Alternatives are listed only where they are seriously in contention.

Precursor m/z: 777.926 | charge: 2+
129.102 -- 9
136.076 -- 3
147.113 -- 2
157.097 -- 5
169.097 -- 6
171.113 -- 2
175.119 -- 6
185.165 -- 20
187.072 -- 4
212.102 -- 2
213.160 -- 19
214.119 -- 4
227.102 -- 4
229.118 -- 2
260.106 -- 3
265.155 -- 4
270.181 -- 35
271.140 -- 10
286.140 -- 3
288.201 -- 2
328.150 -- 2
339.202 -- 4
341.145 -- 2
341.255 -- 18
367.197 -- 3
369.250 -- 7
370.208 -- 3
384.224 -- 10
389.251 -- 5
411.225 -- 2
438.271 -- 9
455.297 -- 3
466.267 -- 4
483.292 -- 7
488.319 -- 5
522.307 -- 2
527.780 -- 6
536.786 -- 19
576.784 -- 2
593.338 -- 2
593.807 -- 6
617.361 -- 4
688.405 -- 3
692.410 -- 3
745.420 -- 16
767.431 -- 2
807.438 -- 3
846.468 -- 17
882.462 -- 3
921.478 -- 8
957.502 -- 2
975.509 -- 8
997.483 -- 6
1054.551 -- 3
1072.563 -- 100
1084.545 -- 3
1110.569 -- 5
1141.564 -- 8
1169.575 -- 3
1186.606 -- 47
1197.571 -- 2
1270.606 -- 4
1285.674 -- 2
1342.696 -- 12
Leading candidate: VLGVNPETGAEVTLR
Confidence: 99%
Modified residues: none; Matched intensity: 82%; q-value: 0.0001; Measured neutral mass: 1553.837 Da
Peak assignments:
1072.563,y10+
1186.606,y11+
270.181,b3+
185.165,a2+
536.786,y10++
213.160,b2+
341.255,a4+
846.468,y8+
745.420,y7+
1342.696,y13+
271.140,int. GVN
384.224,int. LGVN
129.102,int. GV-CO
975.509,y9+
369.250,b4+
483.292,b5+
593.807,y11++
175.119,y1+
527.780,y10-H2O++
157.097,int. GV
488.319,y4+
389.251,y3+
466.267,b5-NH3+
227.102,int. PE
214.119,int. VN
617.361,y5+
1169.575,y11-NH3+
688.405,y6+
455.297,a5+
1054.551,y10-H2O+
212.102,int. NP
1285.674,y12+
341.145,int. NPE
957.502,y9-H2O+
288.201,y2+
229.118,int. EV
171.113,int. LG
328.150,int. PET
Apparently also in the isolation window: ADVEGYNDVATVFR, charge 2, m/z 778.37; its peaks: b2+ 187.072, b3+ 286.140, y4+ 522.307, y5+ 593.338, y6+ 692.410, y7+ 807.438, y8+ 921.478, y9+ 1084.545, y10+ 1141.564, y11+ 1270.606

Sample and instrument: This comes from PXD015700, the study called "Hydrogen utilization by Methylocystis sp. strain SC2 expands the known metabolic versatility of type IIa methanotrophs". Sample: Methylocystis hydrogenophila. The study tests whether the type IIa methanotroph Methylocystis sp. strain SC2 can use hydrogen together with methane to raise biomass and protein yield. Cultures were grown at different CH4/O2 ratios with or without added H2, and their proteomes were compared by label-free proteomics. Cell pellets lysed by sonication in 2% sodium deoxycholate with TCEP at 95 °C, alkylated with iodoacetamide, digested with LysC and trypsin, SDC removed with TFA, C18 desalted; label-free LC-MS/MS on Q Exactive. Recorded for this sample: strain: SC2; material: cells. The peptides result from digestion with trypsin. MS instrument: Q Exactive.